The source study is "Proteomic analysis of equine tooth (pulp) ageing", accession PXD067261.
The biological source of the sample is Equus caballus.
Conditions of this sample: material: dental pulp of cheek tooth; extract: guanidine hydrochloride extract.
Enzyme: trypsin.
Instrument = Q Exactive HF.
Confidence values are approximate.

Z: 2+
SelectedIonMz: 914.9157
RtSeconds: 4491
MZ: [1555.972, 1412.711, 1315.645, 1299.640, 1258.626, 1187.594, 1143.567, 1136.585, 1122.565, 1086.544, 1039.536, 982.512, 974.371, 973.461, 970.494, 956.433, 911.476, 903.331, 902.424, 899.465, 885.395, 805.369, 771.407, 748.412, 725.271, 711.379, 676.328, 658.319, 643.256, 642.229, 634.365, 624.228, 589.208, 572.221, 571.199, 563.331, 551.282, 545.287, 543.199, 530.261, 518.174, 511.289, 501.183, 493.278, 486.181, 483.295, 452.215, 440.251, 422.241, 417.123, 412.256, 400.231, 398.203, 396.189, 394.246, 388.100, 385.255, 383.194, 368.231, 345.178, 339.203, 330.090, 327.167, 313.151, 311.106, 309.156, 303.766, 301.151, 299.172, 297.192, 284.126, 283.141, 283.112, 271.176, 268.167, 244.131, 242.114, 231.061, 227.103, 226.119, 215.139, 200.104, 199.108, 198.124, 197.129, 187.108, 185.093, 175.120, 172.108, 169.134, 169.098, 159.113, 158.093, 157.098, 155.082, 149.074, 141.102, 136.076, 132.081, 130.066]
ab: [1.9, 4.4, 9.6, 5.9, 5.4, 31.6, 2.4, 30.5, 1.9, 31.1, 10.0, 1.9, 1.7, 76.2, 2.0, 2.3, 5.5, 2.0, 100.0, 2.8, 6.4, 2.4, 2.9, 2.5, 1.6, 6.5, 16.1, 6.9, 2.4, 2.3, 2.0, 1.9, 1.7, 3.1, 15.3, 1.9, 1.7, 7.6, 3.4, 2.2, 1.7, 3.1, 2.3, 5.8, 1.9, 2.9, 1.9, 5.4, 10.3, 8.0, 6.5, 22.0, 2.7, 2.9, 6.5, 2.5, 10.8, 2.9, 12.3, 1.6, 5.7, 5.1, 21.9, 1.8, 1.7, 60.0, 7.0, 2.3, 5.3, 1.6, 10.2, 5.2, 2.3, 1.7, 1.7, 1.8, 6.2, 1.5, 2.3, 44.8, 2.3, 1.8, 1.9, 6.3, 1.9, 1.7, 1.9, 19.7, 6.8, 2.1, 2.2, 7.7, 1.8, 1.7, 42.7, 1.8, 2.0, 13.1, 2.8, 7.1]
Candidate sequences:
#1 C(+39.99)WSPGATIAPEMC(+57.02)PIR (75%)
Neutral mass: 1827.817 Da
Fragment ions:
m/z 175.120: y1
m/z 385.255: y3
m/z 545.287: y4
m/z 676.328: y5
m/z 805.369: y6
m/z 902.424: y7
m/z 973.461: y8
m/z 1086.544: y9
m/z 1187.594: y10
m/z 1258.626: y11
m/z 1315.645: y12
m/z 1412.711: y13
m/z 330.090: b2
m/z 417.123: b3
m/z 571.199: b5
m/z 642.229: b6
m/z 158.093: y1-NH3
m/z 271.176: y2-NH3
m/z 368.231: y3-NH3
m/z 885.395: y7-NH3
m/z 956.433: y8-NH3
m/z 624.228: b6-H2O
m/z 725.271: b7-H2O
m/z 543.199: a5
m/z 141.102: int AP-CO
m/z 155.082: int PG
m/z 157.098: int SP-CO
m/z 169.098: int AP
m/z 185.093: int SP
m/z 197.129: int TI-H2O
m/z 199.108: int PE-CO
m/z 215.139: int TI
m/z 226.119: int PGA
m/z 227.103: int PE
m/z 242.114: int SPG
m/z 313.151: int SPGA
m/z 327.167: int PGAT
m/z 440.251: int PGATI
m/z 511.289: int PGATIA
m/z 518.174: int PEMC(+57.02)